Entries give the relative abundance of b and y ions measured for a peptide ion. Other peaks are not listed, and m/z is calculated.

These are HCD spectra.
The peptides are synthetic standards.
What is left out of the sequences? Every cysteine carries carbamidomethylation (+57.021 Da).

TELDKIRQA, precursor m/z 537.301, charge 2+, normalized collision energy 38
218.114 3 y2
231.098 81 b2
308.200 10 y5^2+
344.182 3 b3
365.714 10 y6^2+
374.215 25 y3
422.256 16 y7^2+
428.748 2 b7^2+
459.209 2 b4
486.777 7 y8^2+
487.299 45 y4
492.777 3 b8^2+
615.394 81 y5
700.388 2 b6
730.421 100 y6
843.505 87 y7
856.489 2 b7
972.547 10 y8

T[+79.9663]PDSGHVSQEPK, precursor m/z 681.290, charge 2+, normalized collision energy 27
244.166 41 y2
279.074 1 b2
373.208 3 y3
412.717 3 y7^2+
481.133 2 b4
484.743 31 y9^2+
501.267 3 y4
542.257 38 y10^2+
588.299 17 y5
590.783 100 y11^2+
675.213 2 b6
687.367 9 y6
774.282 3 b7
824.426 6 y7
881.448 8 y8
968.480 33 y9
989.372 1 b9
1083.506 5 y10
1118.415 7 b10
1180.559 5 y11

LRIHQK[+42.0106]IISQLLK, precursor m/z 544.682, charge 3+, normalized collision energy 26
147.113 41 y1
260.197 16 y2
260.671 4 b4^2+
270.192 5 b2
324.701 20 b5^2+
373.281 5 y3
409.753 100 b6^2+
466.295 69 b7^2+
492.826 4 y8^2+
520.335 77 b4
522.837 28 b8^2+
556.856 43 y9^2+
566.353 15 b9^2+
588.372 43 y5
630.383 66 b10^2+
648.394 5 b5
681.927 5 y11^2+
686.925 74 b11^2+
701.456 69 y6
743.467 18 b12^2+
814.540 42 y7
818.500 5 b6
984.645 18 y8
1112.704 5 y9

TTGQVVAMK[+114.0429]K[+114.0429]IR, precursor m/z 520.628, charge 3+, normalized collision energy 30
175.119 16 y1
203.103 46 b2
288.203 24 y2
386.743 14 y4^2+
388.183 8 b4
452.263 34 y5^2+
487.251 9 b5
487.782 39 y6^2+
530.341 48 y3
537.316 45 y7^2+
586.320 4 b6
586.850 30 y8^2+
650.880 18 y9^2+
657.357 5 b7
679.390 61 y10^2+
729.914 20 y11^2+
772.479 43 y4
903.519 45 y5
974.556 100 y6
1073.625 48 y7
1172.693 13 y8

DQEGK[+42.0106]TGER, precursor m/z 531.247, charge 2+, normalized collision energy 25
175.119 3 y1
244.093 79 b2
361.183 27 y3
373.135 29 b3
409.704 3 y7^2+
462.231 39 y4
473.733 4 y8^2+
600.262 9 b5
632.336 11 y5
689.358 82 y6
818.400 100 y7